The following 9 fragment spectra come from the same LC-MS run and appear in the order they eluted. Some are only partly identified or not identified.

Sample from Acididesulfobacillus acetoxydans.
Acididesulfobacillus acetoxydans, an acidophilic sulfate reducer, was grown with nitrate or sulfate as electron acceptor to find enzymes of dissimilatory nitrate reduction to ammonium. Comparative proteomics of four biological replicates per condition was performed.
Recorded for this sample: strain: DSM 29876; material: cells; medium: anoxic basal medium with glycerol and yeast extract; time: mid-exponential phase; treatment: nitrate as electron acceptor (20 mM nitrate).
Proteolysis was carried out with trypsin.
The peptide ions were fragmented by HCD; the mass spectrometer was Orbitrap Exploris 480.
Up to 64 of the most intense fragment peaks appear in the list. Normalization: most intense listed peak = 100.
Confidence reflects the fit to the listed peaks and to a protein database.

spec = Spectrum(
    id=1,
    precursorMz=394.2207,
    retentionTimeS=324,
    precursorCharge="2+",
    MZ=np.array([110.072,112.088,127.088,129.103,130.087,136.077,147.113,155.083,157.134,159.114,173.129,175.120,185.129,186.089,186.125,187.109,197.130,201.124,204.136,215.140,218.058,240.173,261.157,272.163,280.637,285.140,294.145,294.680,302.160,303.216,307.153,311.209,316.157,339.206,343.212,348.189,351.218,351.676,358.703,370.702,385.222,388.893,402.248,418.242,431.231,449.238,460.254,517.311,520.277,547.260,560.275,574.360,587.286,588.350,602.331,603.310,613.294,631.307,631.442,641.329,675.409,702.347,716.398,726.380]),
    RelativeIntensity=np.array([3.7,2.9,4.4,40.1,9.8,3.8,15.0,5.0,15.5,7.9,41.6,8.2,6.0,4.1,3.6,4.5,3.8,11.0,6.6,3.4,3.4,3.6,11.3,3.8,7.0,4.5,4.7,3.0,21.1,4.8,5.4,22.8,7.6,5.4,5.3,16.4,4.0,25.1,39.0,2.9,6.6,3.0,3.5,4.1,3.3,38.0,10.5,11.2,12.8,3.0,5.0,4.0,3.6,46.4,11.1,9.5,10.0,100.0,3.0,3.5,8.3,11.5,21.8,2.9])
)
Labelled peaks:
129.103  y1-H2O
130.087  y1-NH3
147.113  y1
157.134  a2
185.129  b2
186.125  y2-H2O
187.109  y2-NH3
204.136  y2
240.173  a3
261.157  y3
302.160  y7(2+)
311.209  a4
339.206  b4
348.189  y4
358.703  y8(2+)
431.231  y5-H2O
449.238  y5
520.277  y6
603.310  y7
641.329  b8
716.398  y8
Potential peptides:
#1 ALT(-h2o)ATSGGK 90%
Backbone bonds with an ion: 8 of 8
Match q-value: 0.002
Measured neutral mass: 786.427 Da

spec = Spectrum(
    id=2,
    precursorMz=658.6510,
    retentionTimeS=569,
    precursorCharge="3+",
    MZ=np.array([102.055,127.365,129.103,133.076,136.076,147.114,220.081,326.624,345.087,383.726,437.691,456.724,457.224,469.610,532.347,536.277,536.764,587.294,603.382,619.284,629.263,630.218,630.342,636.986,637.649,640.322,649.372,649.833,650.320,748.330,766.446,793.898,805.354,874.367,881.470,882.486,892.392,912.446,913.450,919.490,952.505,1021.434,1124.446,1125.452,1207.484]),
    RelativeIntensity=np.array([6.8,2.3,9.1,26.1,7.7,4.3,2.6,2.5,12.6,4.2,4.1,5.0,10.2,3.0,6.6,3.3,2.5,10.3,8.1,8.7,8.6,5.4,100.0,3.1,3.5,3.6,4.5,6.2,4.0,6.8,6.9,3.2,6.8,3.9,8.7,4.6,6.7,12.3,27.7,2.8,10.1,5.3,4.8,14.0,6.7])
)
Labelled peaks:
102.055  imm(E)
129.103  y1-H2O
136.076  imm(Y)
147.114  y1
383.726  y7(2+)
437.691  b8-H2O(2+)
532.347  y5
603.382  y6
619.284  b5
636.986  precursor-CH4SO(3+)
748.330  b6
766.446  y7
805.354  b7
874.367  b8-H2O
881.470  y8
892.392  b8
952.505  y9
1021.434  b9
1207.484  b11
Potential peptides:
#1 RVSM(ox)EEGSEADYAGSIKK isolated at M+1 99%
Backbone bonds with an ion: 10 of 17
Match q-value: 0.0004
Measured neutral mass: 1972.931 Da (M+1 peak)

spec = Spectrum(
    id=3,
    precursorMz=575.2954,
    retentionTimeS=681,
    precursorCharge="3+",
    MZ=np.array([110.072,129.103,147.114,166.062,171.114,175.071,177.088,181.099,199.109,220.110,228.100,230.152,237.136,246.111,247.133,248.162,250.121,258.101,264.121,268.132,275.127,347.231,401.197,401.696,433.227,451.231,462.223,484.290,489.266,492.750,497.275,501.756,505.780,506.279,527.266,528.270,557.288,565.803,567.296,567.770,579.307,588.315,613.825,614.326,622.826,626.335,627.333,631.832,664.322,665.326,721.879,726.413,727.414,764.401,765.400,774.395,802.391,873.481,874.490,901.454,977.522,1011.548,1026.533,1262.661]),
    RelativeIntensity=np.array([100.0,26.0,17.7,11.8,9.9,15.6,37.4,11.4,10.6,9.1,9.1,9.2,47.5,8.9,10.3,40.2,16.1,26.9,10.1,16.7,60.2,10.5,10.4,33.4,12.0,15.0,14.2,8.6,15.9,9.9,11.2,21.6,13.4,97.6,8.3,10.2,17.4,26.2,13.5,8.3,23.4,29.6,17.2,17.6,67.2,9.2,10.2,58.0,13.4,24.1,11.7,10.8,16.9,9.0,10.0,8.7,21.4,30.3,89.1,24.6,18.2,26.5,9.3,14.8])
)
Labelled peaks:
110.072  imm(H)
177.088  y2
237.136  b2
246.111  y3-H2O
264.121  y3
462.223  y5
489.266  b9(2+)
579.307  b11-H2O(2+)
588.315  b11(2+)
622.826  b12-H2O(2+)
631.832  b12(2+)
721.879  b14-H2O(2+)
765.400  b15-H2O(2+)
774.395  b15(2+)
977.522  b9
1262.661  b12
Potential peptides:
#1 VHLERPSASPTSPTSSA 90%
Backbone bonds with an ion: 6 of 16
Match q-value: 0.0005
Measured neutral mass: 1722.864 Da

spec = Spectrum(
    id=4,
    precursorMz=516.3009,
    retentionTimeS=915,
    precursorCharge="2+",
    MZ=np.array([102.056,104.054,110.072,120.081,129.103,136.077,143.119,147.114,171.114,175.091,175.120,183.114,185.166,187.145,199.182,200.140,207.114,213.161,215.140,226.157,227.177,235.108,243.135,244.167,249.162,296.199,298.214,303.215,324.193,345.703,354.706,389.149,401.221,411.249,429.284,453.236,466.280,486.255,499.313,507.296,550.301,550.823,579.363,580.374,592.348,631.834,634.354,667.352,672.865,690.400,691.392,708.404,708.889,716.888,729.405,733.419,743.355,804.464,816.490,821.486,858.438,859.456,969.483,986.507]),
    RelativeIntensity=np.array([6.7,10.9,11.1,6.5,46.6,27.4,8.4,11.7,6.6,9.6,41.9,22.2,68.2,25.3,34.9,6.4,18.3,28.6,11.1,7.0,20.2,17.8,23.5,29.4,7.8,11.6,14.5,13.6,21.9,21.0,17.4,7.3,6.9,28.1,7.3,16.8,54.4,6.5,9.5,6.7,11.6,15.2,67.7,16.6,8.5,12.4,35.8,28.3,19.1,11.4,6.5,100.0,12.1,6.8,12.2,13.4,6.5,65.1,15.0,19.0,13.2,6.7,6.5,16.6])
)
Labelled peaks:
102.056  imm(E)
136.077  imm(Y)
175.120  y1
183.114  a2
185.166  internal VI-CO
213.161  internal VI
215.140  internal IE-CO
243.135  internal IE
296.199  a3
303.215  y2
324.193  b3
345.703  y5-H2O(2+)
354.706  y5(2+)
411.249  y6(2+)
453.236  b4
466.280  y3
507.296  precursor-H2O(2+)
579.363  y4
690.400  y5-H2O
708.404  y5
804.464  y6-NH3
821.486  y6
Potential peptides:
#1 (pyro)-EVIELYKR 75%
#2 something unlisted 25%
Measured neutral mass: 1030.587 Da

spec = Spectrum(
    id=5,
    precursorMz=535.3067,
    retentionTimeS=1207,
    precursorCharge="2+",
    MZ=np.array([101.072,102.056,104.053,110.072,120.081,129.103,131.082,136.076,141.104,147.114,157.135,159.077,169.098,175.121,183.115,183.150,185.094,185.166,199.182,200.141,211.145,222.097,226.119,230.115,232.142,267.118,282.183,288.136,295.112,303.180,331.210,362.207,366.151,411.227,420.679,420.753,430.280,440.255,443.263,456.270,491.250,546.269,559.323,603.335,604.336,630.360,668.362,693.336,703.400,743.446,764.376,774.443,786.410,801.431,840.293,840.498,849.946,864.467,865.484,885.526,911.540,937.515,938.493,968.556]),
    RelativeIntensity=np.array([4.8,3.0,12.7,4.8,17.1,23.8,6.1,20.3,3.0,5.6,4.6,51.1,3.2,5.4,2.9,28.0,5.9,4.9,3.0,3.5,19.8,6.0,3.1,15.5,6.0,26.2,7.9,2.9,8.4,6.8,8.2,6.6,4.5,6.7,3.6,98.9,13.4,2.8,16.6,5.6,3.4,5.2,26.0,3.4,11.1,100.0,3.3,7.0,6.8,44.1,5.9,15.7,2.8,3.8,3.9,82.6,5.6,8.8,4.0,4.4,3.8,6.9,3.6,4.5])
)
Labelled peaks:
102.056  imm(E)
131.082  a2
141.104  internal AP-CO
159.077  b2
169.098  internal AP
175.121  y1
183.150  internal PL-CO
211.145  internal PL
226.119  internal GAP
230.115  b3
232.142  y2
282.183  internal APL
331.210  y3
411.227  internal PLAE
420.753  y8(2+)
430.280  y4
440.255  b5
456.270  y9(2+)
559.323  y5
630.360  y6
743.446  y7
840.498  y8
911.540  y9
968.556  y10
Potential peptides:
#1 TGAPLAEVVGR 99%
Backbone bonds with an ion: 10 of 10
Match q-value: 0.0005
Measured neutral mass: 1068.599 Da

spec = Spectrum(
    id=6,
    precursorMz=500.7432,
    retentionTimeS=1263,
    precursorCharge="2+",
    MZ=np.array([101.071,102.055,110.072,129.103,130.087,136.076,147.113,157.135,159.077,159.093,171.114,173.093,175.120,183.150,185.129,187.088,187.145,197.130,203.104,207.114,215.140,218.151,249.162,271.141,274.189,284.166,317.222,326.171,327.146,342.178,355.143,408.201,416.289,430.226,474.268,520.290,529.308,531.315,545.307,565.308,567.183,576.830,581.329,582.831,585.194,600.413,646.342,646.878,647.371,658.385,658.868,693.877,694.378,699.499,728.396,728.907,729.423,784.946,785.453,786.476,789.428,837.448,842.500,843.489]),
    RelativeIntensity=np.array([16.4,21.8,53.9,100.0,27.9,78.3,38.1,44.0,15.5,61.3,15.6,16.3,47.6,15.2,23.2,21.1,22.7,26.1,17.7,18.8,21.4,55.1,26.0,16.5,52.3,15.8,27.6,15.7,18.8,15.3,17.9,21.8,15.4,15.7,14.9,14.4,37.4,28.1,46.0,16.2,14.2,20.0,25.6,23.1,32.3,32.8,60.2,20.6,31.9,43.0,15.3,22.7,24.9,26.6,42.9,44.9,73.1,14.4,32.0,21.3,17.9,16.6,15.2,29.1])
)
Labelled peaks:
102.055  imm(E)
129.103  y1-H2O
130.087  y1-NH3
147.113  y1
159.093  imm(W)
218.151  y2
317.222  y3
327.146  a3
355.143  b3
408.201  y7-NH3(2+)
416.289  y4
531.315  y5
567.183  b5-H2O
585.194  b5
646.342  y6
Potential peptides:
#1 (pyro)-EGWDDVVAK 70%
#2 something unlisted 30%
Measured neutral mass: 999.472 Da

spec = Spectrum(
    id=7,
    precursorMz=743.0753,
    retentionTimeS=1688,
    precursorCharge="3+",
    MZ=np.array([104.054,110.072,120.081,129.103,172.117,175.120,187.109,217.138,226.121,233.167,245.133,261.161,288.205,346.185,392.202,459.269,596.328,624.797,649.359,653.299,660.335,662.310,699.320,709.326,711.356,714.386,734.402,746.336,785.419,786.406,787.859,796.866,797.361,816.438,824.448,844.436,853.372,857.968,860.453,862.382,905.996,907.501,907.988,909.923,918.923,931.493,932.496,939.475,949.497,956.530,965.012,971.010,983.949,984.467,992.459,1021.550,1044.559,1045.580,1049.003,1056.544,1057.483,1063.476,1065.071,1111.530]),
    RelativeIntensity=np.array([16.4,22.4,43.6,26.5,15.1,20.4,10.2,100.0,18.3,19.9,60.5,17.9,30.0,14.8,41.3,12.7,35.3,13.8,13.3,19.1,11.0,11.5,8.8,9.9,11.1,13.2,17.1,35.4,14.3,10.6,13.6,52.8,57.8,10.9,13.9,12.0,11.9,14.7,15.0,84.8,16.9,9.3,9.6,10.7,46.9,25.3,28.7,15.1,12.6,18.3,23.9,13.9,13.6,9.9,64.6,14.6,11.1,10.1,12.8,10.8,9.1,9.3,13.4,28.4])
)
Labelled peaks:
110.072  imm(H)
120.081  imm(F)
129.103  y1-H2O
714.386  y6
785.419  y7
932.496  y8
956.530  b8
1045.580  y9
Potential peptides:
#1 ATKYEHIIPQLFAVEQNPK isolated at M+1 70%
#2 something unlisted 30%
Measured neutral mass: 2226.204 Da (M+1 peak)

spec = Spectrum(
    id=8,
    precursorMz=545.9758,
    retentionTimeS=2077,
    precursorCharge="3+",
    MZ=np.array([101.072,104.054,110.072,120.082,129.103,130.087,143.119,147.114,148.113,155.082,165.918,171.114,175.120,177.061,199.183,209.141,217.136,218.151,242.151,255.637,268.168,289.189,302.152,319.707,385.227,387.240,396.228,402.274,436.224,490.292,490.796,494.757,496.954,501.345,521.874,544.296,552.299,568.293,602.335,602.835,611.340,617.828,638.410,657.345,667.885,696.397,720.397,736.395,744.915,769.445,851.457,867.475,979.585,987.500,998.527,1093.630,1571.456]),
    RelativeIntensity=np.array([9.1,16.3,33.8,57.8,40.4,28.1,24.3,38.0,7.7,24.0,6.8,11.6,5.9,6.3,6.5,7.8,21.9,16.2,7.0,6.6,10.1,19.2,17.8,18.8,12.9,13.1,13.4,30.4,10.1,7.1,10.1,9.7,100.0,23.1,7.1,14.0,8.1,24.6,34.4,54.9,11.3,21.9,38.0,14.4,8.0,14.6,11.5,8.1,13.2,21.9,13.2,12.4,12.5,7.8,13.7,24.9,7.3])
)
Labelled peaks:
101.072  imm(Q)
104.054  imm(M)
110.072  imm(H)
120.082  imm(F)
129.103  y1-H2O
130.087  y1-NH3
143.119  internal GI-CO
147.114  y1
155.082  internal PG
171.114  internal GI
217.136  a2
218.151  y2
242.151  internal IQ
268.168  internal PGI
289.189  y3
302.152  b3
319.707  y6(2+)
385.227  y7(2+)
396.228  internal PGIQ
402.274  y4
490.292  y9(2+)
496.954  y15(3+)
501.345  y5
568.293  b11(2+)
602.835  y12-NH3(2+)
611.340  y12(2+)
617.828  b12(2+)
638.410  y6
657.345  b7
667.885  y13(2+)
696.397  y14(2+)
736.395  b15-H2O(2+)
744.915  y15(2+)
769.445  y7
867.475  b9
979.585  y9
998.527  b10
1093.630  y11
Potential peptides:
#1 FPGIQGGPLMHVIAAK 99%
Backbone bonds with an ion: 13 of 15
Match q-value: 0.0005
Measured neutral mass: 1634.906 Da

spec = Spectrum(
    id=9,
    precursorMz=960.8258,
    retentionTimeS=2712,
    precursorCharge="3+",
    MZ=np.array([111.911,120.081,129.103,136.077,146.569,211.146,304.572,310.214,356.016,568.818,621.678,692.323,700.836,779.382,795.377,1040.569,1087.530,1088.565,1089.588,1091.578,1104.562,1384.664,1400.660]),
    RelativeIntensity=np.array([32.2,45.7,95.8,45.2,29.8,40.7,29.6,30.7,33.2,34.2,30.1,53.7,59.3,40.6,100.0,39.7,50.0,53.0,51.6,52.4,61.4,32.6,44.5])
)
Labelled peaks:
120.081  imm(F)
129.103  y1-H2O
136.077  imm(Y)
211.146  internal PI
310.214  internal VPI
692.323  b12-NH3(2+)
700.836  b12(2+)
795.377  y6
1091.578  b19(2+)
1104.562  b10-H2O
1400.660  b12
Potential peptides:
#1 QALALDELHMYDIYVPIVPEFQM(ox)K isolated at M+1 55%
#2 something unlisted 45%
Measured neutral mass: 2879.456 Da (M+1 peak)